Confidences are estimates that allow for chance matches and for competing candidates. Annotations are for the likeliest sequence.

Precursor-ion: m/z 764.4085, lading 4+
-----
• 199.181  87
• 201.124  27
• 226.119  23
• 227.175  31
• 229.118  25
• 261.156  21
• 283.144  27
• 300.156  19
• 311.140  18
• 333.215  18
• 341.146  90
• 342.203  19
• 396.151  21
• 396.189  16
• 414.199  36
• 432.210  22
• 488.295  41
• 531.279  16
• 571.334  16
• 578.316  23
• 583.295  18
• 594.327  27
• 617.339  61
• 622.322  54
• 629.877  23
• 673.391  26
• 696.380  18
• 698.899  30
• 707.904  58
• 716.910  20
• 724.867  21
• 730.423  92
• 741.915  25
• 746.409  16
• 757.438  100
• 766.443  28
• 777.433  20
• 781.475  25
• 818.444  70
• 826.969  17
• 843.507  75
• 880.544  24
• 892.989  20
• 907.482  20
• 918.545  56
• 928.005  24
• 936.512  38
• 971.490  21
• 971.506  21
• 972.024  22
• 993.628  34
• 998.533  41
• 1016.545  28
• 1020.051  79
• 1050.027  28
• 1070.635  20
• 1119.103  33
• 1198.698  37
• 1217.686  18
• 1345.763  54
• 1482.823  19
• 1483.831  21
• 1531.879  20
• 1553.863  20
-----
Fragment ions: y6 at 730.423 | a2 at 199.181 | y18^2 at 1020.051 | y7 at 843.507 | b7 at 818.444 | y5 at 617.339 | y11 at 1345.763 | b5 at 622.322 | b9-18 at 998.533 | y4 at 488.295 | y10 at 1198.698 | y20^2 at 1119.103 | b2 at 227.175 | b19^2 at 1050.027 | b9 at 1016.545 | a5 at 594.327 | y11^2 at 673.391 | y12^2 at 741.915 | y16^2 at 928.005 | y12+i at 1483.831 | EEH internal at 396.151 | y13^2 at 777.433 | y13 at 1553.863 | y9 at 1070.635 | y12 at 1482.823 | y14^2 at 826.969 | y20^3 at 746.409
Possible identities:
1. LIEEHPVPTPSAMVAHFQNILLENAKR, probability 99%
Theoretical neutral mass: 3053.6121 Da
Precursor error: -2.3 ppm
Protein match: Trigger factor (tig, Q8KB57)
Protein positions: 289-315
Protein's organism: Chlorobaculum tepidum
Stretches of unproven order: E3-H5, P6-V7, P8-T9, P10-S11, A12-M13, N24-R27
Probably co-isolated: RIPGFPIVLHGASSVPQDLVQM[Oxidation]INAHGGK (4+), giving y3 at 261.156 | b5 at 571.334 | y6 at 583.295 | y7 at 696.380 | b7 at 781.475 | b8 at 880.544 | b9 at 993.628 | b15 at 1531.879

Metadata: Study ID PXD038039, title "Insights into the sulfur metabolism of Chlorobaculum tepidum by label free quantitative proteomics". Sample origin: Chlorobaculum tepidum TLS. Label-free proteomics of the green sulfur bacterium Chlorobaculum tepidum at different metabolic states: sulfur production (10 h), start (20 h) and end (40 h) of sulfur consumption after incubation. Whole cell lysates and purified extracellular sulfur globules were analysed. Experimental condition: material: whole cell lysate; time: 20 hours post incubation. Proteins were proteolysed with trypsin. Fragmentation was done with HCD.